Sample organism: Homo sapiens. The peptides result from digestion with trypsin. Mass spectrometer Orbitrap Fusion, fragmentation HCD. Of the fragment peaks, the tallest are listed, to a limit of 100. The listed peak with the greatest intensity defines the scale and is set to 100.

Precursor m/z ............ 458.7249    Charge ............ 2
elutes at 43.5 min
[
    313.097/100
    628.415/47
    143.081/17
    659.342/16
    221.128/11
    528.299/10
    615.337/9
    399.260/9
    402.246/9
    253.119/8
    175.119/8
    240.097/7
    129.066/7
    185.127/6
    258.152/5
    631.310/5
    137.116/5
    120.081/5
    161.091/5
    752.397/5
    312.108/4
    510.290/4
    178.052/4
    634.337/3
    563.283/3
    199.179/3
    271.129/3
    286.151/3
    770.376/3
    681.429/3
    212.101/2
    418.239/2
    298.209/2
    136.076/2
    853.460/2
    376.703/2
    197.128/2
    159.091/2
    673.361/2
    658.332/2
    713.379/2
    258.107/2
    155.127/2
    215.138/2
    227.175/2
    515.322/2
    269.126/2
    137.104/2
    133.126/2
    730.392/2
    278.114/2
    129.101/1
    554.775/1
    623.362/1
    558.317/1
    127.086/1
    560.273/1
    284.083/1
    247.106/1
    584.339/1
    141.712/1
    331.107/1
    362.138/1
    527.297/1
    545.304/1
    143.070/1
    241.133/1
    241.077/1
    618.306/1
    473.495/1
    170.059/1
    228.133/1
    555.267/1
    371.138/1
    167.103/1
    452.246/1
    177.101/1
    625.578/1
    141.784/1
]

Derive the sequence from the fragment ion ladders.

A neutral mass of 915.435 Da follows from the precursor at m/z 458.7249 with charge 2+.

From a start of water plus a proton (19.018), the y ions read from the C-terminal end:
y1 185.127: +166.109 = R(+10.01)
y2 298.209: +113.082 = L/I
y3 399.260: +101.051 = T
y4 528.299: +129.039 = E
y5 659.342: +131.043 = M
The last y ion falls 257.10 short of MH+, which corresponds to a gap that may be A + W, or C(+57.02) + P, or E + Q (this step gives no order)

Combined: [257.10 Da]METLR(+10). These steps give only the mass of each gap. Leu and Ile weigh the same, so both are written L.

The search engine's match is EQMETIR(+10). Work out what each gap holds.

EQ accounts for the 257.10 gap (calc. 257.101).
Its calculated mass is 915.436 Da, and the precursor gives 915.435.

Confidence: 0.99
Interpreted peaks:
* 659.34 = y5
* 528.30 = y4
* 399.26 = y3
* 240.10 = b2-H2O
* 185.13 = y1
* 510.29 = y4-H2O
* 770.38 = y6-NH3
* 298.21 = y2
* 258.11 = b2
* 241.08 = b2-NH3
* 371.14 = b3-H2O